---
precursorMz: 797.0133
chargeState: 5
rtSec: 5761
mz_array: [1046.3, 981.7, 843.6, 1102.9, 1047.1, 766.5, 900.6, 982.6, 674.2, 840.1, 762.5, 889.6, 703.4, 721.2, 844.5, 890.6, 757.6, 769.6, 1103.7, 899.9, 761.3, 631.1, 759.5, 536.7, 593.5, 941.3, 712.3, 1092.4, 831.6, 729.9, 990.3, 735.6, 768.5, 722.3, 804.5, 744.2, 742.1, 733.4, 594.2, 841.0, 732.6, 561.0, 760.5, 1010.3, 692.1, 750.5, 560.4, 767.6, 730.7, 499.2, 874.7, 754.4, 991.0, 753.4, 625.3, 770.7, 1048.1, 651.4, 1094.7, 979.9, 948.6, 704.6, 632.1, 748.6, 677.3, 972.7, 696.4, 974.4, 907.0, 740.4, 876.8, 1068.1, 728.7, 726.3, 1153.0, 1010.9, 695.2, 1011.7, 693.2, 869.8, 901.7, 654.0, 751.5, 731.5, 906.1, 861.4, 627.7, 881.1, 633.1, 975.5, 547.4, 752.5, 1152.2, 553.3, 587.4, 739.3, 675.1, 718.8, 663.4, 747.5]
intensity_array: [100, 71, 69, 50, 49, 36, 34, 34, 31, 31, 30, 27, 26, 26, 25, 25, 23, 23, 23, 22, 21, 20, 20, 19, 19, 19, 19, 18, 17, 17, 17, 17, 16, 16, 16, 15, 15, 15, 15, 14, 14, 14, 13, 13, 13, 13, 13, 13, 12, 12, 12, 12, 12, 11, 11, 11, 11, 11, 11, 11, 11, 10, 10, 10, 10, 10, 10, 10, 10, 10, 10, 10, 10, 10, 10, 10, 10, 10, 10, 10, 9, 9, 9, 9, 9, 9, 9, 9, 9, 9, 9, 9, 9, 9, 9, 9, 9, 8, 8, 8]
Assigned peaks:
- y(6), 674.2
- y(16)++, 843.6
- y(18)++, 981.7
- y(19)++, 1046.3
- y(20)++, 1102.9
- y(21)++, 1152.2
- b(17)++, 840.1
- y(6) 13C, 675.1
Peptide: GNYAERVGAGAPVYMAAVLEYLTAEILELAGNAARDNK
Reliability: strong
Calculated monoisotopic mass: 3980.0102 Da | Cleavages seen: 6 of 37 | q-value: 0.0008 | Precursor neutral mass: 3980.030 Da | Order taken from the database: G1-A17, Y21-L22, T23-N32, A33-K38

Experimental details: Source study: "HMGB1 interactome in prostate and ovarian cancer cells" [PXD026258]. The sample material stems from Homo sapiens. Recorded for this sample: material: cancer cells. The sample was digested using trypsin. Acquisition: CID on LTQ Orbitrap Velos. Fragment m/z values are accurate only to about 0.5.